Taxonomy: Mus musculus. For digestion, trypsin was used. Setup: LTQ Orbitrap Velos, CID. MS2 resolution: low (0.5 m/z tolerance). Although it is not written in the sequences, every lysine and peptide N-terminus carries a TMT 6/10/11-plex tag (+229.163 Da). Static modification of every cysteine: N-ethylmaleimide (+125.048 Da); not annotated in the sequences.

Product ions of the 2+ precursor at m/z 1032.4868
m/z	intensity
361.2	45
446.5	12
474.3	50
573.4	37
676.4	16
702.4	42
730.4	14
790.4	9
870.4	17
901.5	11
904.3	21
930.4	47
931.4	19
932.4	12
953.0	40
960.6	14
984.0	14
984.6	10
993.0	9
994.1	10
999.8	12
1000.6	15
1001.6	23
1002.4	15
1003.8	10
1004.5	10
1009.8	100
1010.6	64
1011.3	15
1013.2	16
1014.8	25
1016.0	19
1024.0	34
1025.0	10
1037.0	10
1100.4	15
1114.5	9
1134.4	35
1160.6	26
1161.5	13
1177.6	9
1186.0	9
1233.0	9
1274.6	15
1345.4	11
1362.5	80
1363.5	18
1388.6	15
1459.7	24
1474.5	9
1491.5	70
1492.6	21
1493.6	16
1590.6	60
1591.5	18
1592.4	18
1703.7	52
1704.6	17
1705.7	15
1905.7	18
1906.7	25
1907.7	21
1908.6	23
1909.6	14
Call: MIVECVMNNATCTR [99%]
PTMs: only the fixed ones | Molecular formula: C82[13C]4H143N22[15N]O27S4 | Calculated monoisotopic mass: 2062.9511 Da | Precursor error: +3.8 ppm | Matched intensity: 53% | Bond coverage: 9 of 13 | Protein's organism: Mus musculus | Precursor neutral mass: 2062.959 Da
Annotation:
361.2	45	b1+
446.5	12	?
474.3	50	b2+
573.4	37	b3+
676.4	16	y5+
702.4	42	b4+
730.4	14	?
790.4	9	y6+
870.4	17	?
901.5	11	?
904.3	21	y7+
930.4	47	b5+
931.4	19	b5+ 13C
932.4	12	?
953.0	40	?
960.6	14	?
984.0	14	?
984.6	10	?
993.0	9	?
994.1	10	?
999.8	12	?
1000.6	15	?
1001.6	23	a6+
1002.4	15	?
1003.8	10	?
1004.5	10	?
1009.8	100	?
1010.6	64	?
1011.3	15	?
1013.2	16	?
1014.8	25	?
1016.0	19	?
1024.0	34	?
1025.0	10	?
1037.0	10	?
1100.4	15	?
1114.5	9	?
1134.4	35	y9+
1160.6	26	b7+
1161.5	13	b7+ 13C
1177.6	9	?
1186.0	9	?
1233.0	9	?
1274.6	15	b8+
1345.4	11	y10-NH3+
1362.5	80	y10+
1363.5	18	y10+ 13C
1388.6	15	b9+
1459.7	24	b10+
1474.5	9	y11-NH3+
1491.5	70	y11+
1492.6	21	y11+ 13C
1493.6	16	?
1590.6	60	y12+
1591.5	18	y12+ 13C
1592.4	18	?
1703.7	52	y13+
1704.6	17	y13+ 13C
1705.7	15	?
1905.7	18	?
1906.7	25	?
1907.7	21	?
1908.6	23	?
1909.6	14	?